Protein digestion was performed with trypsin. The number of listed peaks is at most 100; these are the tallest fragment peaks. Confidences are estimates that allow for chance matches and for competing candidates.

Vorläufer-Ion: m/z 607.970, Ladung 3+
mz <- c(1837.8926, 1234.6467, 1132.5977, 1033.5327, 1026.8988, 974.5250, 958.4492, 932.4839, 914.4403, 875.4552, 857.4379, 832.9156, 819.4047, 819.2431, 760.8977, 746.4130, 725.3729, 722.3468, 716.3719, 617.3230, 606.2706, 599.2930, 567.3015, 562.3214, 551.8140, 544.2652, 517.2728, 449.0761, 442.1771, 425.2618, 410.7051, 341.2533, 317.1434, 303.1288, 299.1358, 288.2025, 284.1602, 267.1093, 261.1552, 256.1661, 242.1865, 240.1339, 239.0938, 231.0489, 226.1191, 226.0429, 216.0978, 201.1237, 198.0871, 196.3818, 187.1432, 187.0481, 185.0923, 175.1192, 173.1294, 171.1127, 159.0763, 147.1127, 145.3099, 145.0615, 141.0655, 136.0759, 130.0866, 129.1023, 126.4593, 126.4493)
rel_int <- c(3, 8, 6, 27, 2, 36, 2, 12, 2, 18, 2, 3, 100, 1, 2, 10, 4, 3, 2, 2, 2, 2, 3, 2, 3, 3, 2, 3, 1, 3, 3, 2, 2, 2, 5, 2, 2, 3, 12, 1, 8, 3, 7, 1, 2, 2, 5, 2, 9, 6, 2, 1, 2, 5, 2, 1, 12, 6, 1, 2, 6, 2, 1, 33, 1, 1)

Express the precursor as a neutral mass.
It comes to 1820.888 Da, via (m/z − 1.00728) × 3.

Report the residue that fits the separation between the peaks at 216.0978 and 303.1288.
Between the peaks lies a gap of 87.0310, matching serine (S), for which the residue mass is 87.0320.

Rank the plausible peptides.
#1 GTGSASQTVTIPC[Carbamidomethyl]HHIR (prob. 99%)

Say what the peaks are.
141.0655 -> b2-H2O, 145.0615 -> int GS, 159.0763 -> b2, 173.1294 -> int TV-CO, 175.1192 -> y1, 198.0871 -> b3-H2O, 201.1237 -> int TV, 216.0978 -> b3, 288.2025 -> y2, 299.1358 -> int SQT-H2O, 303.1288 -> b4, 317.1434 -> int SQT, 425.2618 -> y3, 517.2728 -> y8^2, 562.3214 -> y4, 617.3230 -> y10^2, 716.3719 -> y12-NH3^2, 722.3468 -> y5, 819.4047 -> y6, 932.4839 -> y7, 1033.5327 -> y8, 1132.5977 -> y9

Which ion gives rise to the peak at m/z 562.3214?
Ion: y4. m/z: 562.3214. Corresponds to the last 4 residues (HHIR), charge 1+.

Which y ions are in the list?
y1, y2, y3, y4, y5, y6, y7, y8, y9 and y10.

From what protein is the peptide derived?
Translation elongation factor IF5A C-terminal domain-containing protein (SMACR_01601, A0A8S8ZZ67), residues 25 to 41.